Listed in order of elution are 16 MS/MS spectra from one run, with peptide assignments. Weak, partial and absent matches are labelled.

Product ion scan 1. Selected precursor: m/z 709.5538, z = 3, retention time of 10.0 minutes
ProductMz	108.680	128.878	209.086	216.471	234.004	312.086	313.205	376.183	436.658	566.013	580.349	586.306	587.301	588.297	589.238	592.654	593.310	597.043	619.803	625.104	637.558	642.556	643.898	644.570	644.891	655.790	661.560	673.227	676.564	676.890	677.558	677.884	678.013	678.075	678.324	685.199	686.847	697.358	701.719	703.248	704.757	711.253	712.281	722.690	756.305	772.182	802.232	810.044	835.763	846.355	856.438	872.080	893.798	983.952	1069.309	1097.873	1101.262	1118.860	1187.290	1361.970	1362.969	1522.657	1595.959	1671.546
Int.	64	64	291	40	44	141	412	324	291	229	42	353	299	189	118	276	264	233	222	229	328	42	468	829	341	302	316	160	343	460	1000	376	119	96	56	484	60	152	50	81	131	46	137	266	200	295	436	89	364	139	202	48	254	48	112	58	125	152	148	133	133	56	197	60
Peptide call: no peptide assigned
Measured neutral mass: 2125.640 Da

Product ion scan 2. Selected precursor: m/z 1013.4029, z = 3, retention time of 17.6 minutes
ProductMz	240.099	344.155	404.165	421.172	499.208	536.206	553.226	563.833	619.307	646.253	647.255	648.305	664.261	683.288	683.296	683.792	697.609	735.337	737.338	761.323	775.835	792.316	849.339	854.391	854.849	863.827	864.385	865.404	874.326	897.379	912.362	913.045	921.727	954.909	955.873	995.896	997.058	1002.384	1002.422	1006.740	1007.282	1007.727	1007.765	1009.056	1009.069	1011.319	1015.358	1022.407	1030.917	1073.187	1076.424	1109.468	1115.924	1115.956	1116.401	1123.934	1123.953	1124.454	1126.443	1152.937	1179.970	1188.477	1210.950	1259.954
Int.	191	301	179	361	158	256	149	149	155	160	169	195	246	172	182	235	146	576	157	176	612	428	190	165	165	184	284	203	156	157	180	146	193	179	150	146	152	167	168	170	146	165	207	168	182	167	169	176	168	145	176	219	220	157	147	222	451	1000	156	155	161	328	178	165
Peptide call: [Gln->pyro-Glu]-QSSYSQQPY[Phospho]NNQGQQQNMESSGSQGGR
Certainty: strong, 90%
Other candidates: n/a
Mods: cyclisation to pyroglutamate on the N-terminus and phosphorylation on Y9; Elemental formula: C117H177N40O52PS; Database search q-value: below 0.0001; Measured neutral mass: 3037.187 Da
Explained peaks: 648.305 y7, 735.337 y8, 864.385 y9, 1109.468 y11, 683.296 y13++, 775.835 y15++, 1123.953 y20++, 536.206 b5, 664.261 b6, 792.316 b7, 646.253 b6-H2O, 1007.727 p-NH3+++, 344.155 int(SQQ), 683.792 y13++ isotope, 1124.454 y20++ isotope

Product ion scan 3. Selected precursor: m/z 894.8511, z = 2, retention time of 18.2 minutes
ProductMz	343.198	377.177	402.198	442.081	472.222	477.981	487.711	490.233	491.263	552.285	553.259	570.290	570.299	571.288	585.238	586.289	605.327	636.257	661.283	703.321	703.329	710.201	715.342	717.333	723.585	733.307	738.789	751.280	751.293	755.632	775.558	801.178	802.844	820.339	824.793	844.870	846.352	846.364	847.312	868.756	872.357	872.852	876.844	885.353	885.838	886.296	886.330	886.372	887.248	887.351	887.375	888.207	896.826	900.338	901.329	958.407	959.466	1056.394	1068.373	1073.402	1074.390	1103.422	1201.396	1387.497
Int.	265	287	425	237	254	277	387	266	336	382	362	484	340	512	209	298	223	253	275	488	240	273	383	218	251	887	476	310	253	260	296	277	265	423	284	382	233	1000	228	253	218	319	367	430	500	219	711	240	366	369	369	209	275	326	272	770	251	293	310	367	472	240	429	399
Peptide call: none found
Measured neutral mass: 1787.688 Da

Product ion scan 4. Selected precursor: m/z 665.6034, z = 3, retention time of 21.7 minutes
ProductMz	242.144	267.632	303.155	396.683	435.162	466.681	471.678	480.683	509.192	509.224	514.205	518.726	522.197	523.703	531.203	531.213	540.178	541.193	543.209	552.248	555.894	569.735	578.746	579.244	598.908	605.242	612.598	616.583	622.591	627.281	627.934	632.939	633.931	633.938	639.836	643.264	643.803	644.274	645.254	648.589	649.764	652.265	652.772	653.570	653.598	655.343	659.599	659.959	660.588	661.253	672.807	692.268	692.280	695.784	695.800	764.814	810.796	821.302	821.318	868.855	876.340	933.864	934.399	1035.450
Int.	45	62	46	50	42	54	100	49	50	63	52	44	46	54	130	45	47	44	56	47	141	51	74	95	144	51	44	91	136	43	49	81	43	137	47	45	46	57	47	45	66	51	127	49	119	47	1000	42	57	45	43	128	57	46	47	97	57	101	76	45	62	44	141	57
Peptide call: EAEHLY[Phospho]HTLESSY[Phospho]QK
Certainty: strong, 90%
Other candidates: n/a
Mods: phosphorylation on Y6 and phosphorylation on Y13; Elemental formula: C81H121N21O34P2; Measured neutral mass: 1993.788 Da
Explained peaks: 605.242 y4, 692.268 y5, 821.302 y6, 934.399 y7, 1035.450 y8, 764.814 y11++, 555.894 y12+++, 598.908 y13+++, 622.591 y14+++, 480.683 b7++, 531.203 b8++, 652.265 b10++, 695.784 b11++, 509.224 y8-H2O++, 471.678 b7-H2O++, 522.197 b8-H2O++, 578.746 b9-H2O++, 643.264 b10-H2O++, 632.939 p-H3PO4+++, 659.599 p-H2O+++, 579.244 b9-H2O++ isotope

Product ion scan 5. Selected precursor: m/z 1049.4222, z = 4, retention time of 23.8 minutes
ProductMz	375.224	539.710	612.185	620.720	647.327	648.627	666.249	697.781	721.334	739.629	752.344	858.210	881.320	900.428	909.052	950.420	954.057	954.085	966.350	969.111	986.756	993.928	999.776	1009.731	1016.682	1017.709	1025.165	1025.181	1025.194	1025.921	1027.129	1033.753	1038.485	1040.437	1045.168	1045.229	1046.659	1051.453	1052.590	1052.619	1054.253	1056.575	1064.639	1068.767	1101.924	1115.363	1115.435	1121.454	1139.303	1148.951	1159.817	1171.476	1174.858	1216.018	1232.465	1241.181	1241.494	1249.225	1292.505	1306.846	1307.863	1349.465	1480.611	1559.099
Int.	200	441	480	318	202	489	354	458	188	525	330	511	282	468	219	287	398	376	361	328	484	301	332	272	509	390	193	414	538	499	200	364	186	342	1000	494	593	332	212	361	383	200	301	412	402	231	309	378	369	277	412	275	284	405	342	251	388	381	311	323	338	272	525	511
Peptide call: YNTEGRVS[Phospho]PSPSQESLSSSKSDTDTGVC[Carbamidomethyl]S[Phospho]GTDEDPDDK
Certainty: very weak, 15%
Other candidates: YNTEGRVS[Phospho]PSPSQESLSSSKSDTDTGVC[Carbamidomethyl]SGT[Phospho]DEDPDDK - very weak, 5%; YNTEGRVSPS[Phospho]PSQESLSSSKSDTDTGVC[Carbamidomethyl]S[Phospho]GTDEDPDDK - very weak, 5%; something unlisted - moderate, 75%
The fragments leave the site open.
Measured neutral mass: 4193.660 Da
Explained peaks (top candidate): 721.334 b6, 1171.476 b10, 950.420 b17++, 993.928 b18++, 1068.767 b29+++, 1121.454 b31+++, 1159.817 b32+++, 1045.168 p-NH3++++

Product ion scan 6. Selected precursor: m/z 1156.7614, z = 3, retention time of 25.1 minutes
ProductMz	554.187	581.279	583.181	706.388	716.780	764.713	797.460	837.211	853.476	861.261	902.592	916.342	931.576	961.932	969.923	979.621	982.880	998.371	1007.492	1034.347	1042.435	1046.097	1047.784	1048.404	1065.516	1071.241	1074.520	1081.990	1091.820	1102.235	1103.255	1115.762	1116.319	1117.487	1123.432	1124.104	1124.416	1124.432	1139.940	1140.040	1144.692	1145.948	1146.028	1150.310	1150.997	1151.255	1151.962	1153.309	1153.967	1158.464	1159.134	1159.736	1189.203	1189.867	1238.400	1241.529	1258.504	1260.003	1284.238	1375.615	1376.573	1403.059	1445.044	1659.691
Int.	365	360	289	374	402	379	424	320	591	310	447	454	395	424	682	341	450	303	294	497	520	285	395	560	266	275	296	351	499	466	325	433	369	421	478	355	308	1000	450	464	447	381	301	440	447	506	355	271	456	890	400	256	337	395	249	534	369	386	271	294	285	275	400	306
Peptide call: none found
Measured neutral mass: 3467.262 Da

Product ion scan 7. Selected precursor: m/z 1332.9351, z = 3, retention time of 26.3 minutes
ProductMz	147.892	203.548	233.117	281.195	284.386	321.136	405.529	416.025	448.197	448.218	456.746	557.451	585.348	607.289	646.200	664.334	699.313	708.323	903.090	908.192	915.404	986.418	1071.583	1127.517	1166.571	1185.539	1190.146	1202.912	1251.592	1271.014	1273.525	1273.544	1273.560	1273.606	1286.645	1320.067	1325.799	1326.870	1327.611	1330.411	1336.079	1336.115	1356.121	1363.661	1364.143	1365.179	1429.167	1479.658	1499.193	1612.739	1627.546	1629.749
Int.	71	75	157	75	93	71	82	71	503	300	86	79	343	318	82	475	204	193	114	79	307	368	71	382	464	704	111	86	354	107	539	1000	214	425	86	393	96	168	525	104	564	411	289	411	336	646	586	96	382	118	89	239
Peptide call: unknown
Measured neutral mass: 3995.783 Da

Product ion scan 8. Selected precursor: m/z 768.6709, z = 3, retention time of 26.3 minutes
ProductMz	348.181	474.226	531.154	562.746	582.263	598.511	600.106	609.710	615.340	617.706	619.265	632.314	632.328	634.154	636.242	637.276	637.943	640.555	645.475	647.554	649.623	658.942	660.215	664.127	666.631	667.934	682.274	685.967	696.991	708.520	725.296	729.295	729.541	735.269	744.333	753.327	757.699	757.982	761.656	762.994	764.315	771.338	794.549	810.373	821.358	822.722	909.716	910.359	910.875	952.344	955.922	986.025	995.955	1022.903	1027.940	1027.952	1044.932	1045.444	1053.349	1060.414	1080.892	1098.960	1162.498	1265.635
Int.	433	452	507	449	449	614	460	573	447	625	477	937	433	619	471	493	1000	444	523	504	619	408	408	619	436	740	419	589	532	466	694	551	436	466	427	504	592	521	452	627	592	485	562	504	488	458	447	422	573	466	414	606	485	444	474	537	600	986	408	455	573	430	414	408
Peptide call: SKEEYQQTWY[Phospho]HEGPNSLK
Certainty: strong, 90%
Other candidates: n/a
Mods: phosphorylation on Y10; Elemental formula: C99H143N26O36P; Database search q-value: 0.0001; Measured neutral mass: 2302.991 Da
Explained peaks: 615.340 y6, 562.746 y9++, 1044.932 y16++, 474.226 b4, 637.276 b5, 1022.903 b16++, 619.265 b5-H2O, 1162.498 b9-H2O, 582.263 b9-NH3++, 762.994 p-NH3+++

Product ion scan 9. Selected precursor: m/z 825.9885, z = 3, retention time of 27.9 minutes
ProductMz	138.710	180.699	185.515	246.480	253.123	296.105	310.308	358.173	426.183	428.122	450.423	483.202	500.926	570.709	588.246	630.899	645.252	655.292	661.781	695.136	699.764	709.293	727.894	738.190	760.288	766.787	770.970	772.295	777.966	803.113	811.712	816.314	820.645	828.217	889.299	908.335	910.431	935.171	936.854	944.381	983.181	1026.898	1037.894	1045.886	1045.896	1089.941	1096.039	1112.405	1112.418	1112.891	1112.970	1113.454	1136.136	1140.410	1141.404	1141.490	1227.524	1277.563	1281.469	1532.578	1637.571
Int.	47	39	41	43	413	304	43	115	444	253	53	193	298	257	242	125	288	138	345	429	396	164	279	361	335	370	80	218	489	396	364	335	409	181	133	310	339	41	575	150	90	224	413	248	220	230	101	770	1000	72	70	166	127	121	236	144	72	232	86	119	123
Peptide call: not identified
Measured neutral mass: 2474.944 Da

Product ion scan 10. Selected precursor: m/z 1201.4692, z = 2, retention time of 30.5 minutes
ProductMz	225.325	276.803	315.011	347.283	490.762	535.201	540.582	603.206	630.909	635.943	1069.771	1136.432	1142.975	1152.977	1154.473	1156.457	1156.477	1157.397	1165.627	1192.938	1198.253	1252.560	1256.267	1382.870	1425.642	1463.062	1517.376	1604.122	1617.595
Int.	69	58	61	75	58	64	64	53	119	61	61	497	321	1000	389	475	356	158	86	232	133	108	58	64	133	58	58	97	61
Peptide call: not identified
Measured neutral mass: 2400.924 Da

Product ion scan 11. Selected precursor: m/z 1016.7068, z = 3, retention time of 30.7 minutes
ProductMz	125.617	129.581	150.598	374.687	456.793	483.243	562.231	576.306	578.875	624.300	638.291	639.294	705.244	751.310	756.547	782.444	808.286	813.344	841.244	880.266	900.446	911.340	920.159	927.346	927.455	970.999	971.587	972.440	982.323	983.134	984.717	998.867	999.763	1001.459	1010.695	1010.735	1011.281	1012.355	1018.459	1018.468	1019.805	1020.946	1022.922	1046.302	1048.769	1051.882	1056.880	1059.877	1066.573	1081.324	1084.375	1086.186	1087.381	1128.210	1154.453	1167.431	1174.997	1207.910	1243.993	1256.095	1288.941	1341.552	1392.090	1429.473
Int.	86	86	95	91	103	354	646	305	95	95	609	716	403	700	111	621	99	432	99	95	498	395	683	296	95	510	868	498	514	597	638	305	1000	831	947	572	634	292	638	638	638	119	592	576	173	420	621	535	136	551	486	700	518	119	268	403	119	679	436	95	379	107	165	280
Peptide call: not identified
Measured neutral mass: 3047.099 Da

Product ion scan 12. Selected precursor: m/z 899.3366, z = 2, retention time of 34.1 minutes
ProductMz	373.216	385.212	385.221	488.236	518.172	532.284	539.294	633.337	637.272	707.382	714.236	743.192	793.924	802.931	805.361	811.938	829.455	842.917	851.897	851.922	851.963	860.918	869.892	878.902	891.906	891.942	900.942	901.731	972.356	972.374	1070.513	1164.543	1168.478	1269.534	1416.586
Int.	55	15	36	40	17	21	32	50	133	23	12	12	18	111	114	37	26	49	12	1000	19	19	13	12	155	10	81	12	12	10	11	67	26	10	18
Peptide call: T[Phospho]EAVRC[Carbamidomethyl]EY[Phospho]EDTHK
Certainty: very weak, 30%
Other candidates: something unlisted - moderate, 70%
Measured neutral mass: 1796.659 Da
Explained peaks: 385.221 y3, 1416.586 y10, 637.272 b5, 539.294 b5-H3PO4

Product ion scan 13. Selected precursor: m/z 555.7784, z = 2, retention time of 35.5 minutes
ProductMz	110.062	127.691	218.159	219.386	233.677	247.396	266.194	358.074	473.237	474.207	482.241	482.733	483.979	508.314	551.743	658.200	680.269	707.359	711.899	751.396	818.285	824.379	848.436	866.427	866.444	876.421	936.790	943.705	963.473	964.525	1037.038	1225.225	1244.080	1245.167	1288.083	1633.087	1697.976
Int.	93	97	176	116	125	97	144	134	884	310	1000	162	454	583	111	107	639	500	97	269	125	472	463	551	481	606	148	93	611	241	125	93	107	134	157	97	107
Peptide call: FPDENFTLK
Certainty: strong, 85%
Other candidates: something unlisted - very weak, 15%
Mods: none; Elemental formula: C52H75N11O16; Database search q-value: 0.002; Measured neutral mass: 1109.542 Da
Explained peaks: 508.314 y4, 751.396 y6, 866.427 y7, 963.473 y8, 482.241 y8++, 473.237 y8-H2O++

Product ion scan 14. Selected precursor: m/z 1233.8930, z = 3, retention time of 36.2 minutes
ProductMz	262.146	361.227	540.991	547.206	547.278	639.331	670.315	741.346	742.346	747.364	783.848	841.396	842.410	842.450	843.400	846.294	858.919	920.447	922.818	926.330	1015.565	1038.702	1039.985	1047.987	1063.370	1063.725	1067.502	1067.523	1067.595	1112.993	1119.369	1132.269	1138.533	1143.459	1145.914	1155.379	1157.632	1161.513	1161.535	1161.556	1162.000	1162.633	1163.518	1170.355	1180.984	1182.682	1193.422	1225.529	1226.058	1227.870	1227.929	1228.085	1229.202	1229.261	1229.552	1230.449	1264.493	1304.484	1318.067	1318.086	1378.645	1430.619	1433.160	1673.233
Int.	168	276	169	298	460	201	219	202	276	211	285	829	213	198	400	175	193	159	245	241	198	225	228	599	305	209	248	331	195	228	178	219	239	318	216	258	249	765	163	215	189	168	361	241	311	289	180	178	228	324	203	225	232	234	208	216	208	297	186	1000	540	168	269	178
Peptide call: IEEAPEATPQPSQPGPSSPISLS[Phospho]AEEENAEGEVSR
Certainty: very weak, 30%
Other candidates: IEEAPEATPQPSQPGPSSPIS[Phospho]LSAEEENAEGEVSR - very weak, 10%; IEEAPEATPQPSQPGPSS[Phospho]PISLSAEEENAEGEVSR - very weak, 10%; something unlisted - weak, 50%
The fragments leave the site open.
Measured neutral mass: 3698.657 Da
Explained peaks (top candidate): 262.146 y2, 547.278 y5, 747.364 y7, 1112.993 y21++, 1161.513 y22++, 1225.529 y23++, 841.396 b8, 1378.645 b13, 843.400 y8-H2O, 920.447 b9-H2O, 1227.870 p-H2O+++

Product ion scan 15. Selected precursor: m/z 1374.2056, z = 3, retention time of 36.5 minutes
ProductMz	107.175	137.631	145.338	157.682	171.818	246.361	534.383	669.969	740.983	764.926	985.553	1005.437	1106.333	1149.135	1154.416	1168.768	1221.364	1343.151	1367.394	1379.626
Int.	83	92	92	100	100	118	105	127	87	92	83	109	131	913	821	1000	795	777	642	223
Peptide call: no confident match
Measured neutral mass: 4119.595 Da

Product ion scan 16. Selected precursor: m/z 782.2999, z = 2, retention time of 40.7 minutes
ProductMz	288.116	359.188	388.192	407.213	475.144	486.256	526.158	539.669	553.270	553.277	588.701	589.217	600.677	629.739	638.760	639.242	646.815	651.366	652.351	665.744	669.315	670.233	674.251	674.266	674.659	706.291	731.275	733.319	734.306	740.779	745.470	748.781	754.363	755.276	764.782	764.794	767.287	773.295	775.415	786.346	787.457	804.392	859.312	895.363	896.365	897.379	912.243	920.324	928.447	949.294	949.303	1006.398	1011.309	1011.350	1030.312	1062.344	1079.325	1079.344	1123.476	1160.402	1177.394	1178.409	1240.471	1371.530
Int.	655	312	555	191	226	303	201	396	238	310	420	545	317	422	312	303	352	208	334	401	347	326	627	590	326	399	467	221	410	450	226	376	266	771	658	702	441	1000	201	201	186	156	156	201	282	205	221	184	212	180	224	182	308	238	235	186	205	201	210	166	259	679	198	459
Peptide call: no peptide assigned
Measured neutral mass: 1562.585 Da

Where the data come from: Derived from Homo sapiens. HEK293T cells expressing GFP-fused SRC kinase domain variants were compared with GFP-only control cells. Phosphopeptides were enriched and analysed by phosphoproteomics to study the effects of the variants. Recorded for this sample: strain: HEK293T; material: cell lysate; extract: TiO2 phosphopeptide enrichment. The protein sample was treated with trypsin for digestion.